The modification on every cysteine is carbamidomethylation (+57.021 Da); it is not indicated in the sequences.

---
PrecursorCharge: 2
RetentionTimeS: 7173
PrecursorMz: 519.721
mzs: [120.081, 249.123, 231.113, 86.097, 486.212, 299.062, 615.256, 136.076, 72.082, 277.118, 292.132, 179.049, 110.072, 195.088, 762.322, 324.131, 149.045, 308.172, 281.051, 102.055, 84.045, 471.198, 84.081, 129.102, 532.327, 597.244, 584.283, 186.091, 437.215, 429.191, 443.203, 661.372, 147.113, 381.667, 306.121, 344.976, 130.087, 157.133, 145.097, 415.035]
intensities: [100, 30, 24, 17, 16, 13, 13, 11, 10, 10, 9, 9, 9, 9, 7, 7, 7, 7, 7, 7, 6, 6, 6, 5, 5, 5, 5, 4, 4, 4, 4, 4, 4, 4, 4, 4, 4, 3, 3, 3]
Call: EFFEGHLC (99%)
Formula: C47H63N11O14S; Theoretical neutral mass: 1037.4277 Da; Intensity explained: 69%; Bond coverage: 6 of 7; Protein's organism: Helicobacter pylori; Stretches of unproven order: E1-F2
Fragment annotation: 84.045 imm E-H2O, 86.097 imm L/I, 102.055 a1, 110.072 imm H, 120.081 imm F, 179.049 y1, 195.088 int. GH, 249.123 a2, 277.118 b2, 292.132 y2, 306.121 int. EGH-H2O, 308.172 int. GHL, 324.131 int. EGH, 381.667 y6^2, 429.191 y3, 437.215 int. EGHL, 471.198 int. FEGH, 486.212 y4, 597.244 y5-H2O, 615.256 y5, 762.322 y6

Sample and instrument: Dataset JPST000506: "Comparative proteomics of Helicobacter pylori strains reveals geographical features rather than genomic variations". Recorded for this sample: organism: Helicobacter pylori. Digested with trypsin.